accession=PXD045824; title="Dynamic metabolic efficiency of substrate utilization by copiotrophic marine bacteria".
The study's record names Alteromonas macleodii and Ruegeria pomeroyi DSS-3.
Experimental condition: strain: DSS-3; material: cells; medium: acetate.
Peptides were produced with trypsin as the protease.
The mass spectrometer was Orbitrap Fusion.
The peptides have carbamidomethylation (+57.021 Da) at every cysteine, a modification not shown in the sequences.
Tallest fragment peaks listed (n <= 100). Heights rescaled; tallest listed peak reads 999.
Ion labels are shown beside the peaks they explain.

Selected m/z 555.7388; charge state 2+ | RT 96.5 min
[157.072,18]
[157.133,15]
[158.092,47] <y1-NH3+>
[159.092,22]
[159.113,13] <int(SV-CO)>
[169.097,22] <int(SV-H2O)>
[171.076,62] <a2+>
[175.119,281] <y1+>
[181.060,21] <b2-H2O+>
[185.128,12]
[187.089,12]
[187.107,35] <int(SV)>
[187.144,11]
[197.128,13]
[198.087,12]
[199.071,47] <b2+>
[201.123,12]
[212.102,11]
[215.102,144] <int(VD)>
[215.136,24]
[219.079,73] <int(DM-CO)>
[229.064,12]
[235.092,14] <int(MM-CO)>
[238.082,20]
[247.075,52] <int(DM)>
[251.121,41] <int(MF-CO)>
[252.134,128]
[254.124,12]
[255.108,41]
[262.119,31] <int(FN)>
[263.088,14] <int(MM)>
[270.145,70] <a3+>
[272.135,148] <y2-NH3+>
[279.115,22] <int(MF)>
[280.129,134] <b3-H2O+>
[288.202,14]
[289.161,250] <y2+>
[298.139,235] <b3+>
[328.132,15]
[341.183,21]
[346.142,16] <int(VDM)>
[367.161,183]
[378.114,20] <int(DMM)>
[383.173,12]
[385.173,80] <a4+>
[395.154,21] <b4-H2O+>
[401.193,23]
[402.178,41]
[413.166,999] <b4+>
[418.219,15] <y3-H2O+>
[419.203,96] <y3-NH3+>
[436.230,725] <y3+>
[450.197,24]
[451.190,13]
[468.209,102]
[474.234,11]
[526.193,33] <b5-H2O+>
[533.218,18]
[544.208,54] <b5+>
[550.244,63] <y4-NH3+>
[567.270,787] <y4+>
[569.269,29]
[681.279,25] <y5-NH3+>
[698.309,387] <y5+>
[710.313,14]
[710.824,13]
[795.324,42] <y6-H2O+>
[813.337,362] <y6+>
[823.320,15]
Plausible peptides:
  [-17.0265]-QSVDMMFNR (prob. 99%)
Mods: cyclisation to pyroglutamate on the N-terminus
Precursor mass error: -0.3 ppm
Cleavages seen: 7 of 8
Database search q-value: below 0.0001
Source protein: Glutamate dehydrogenase (SPO1743, Q5LSM4)
Position in protein: 11-19
Neutral mass: 1109.463 Da